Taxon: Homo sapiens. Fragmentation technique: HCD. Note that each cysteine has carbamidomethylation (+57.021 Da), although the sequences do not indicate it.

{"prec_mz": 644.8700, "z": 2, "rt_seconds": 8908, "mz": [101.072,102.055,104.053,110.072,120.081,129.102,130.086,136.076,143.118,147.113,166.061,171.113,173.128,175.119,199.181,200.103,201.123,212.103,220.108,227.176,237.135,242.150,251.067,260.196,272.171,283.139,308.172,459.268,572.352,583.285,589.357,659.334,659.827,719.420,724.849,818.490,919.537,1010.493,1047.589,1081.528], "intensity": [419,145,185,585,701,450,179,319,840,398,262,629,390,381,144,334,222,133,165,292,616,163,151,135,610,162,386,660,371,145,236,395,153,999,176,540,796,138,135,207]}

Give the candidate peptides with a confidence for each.
  GIAQTVFLGLNR (confidence 99%)

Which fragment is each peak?
- imm. Q, 101.072
- imm. F, 120.081
- a2, 143.118
- b2, 171.113
- internal TV-CO, 173.128
- y1, 175.119
- internal AQ, 200.103
- internal TV, 201.123
- b3, 242.150
- y4, 459.268
- y5, 572.352
- y6, 719.420
- y7, 818.490
- y8, 919.537
- y9, 1047.589

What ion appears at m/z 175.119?
The m/z 175.119 peak is y1, meaning the last residue (R), charge 1+.